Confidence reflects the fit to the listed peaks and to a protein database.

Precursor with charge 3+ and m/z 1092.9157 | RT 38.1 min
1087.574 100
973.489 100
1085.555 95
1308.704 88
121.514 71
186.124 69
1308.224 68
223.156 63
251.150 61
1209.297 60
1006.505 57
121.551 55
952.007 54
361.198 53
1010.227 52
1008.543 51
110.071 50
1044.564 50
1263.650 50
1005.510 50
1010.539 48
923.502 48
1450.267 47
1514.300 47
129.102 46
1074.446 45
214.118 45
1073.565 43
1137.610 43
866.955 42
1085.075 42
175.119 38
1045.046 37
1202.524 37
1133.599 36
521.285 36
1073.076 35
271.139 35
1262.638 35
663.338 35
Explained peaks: 175.119 = y1, 521.285 = y4, 1005.510 = y8, 1133.599 = y9, 1262.638 = y10, 251.150 = b2, 663.338 = b5, 361.198 = b3-H2O, 223.156 = a2, 110.071 = imm H, 1006.505 = y8 isotope, 1263.650 = y10 isotope
Best match: HIQHFPVRTPIFEELGIEKQINEAFQR
Probability correct: 90%
Calculated mass: 3275.7204 Da | Intensity explained: 27% | From protein: Ribonuclease G (Amuc_0541, B2UP09) | Observed mass: 3275.725 Da | Residues whose order the peaks leave open: H1-I2, Q3-F5, P6-I17, Q20-E23, A24-Q26

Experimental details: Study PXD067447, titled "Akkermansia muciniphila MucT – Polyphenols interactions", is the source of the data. Organism(s): Akkermansia muciniphila ATCC BAA-835. Recorded for this sample: strain: MucT (ATCC BAA-835); material: cells; medium: basal medium; treatment: vehicle control; time: 12 h. enzyme=trypsin. The instrument was Orbitrap Exploris 480, and the fragmentation method was HCD.